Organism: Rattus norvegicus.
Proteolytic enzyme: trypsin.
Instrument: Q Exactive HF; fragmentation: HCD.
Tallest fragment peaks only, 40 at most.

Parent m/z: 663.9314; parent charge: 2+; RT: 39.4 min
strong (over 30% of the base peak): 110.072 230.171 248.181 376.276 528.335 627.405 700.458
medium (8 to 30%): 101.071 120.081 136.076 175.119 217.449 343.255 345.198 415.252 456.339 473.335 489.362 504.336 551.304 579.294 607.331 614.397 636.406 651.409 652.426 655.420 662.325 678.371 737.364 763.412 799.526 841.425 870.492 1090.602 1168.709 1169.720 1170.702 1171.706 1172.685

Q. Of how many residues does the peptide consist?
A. It has 8 residues.

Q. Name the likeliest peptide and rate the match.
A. (tmt)-GQLVPNLK(tmt)
Confidence: almost certain, 99%

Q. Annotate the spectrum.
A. {"230.171": "tag ion", "700.458": "y4", "376.276": "y1", "627.405": "b4", "528.335": "b3", "489.362": "y2", "415.252": "b2", "101.071": "imm(Q)", "799.526": "y5", "655.420": "precursor-NH3²⁺"}

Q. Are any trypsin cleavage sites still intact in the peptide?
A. No missed cleavages.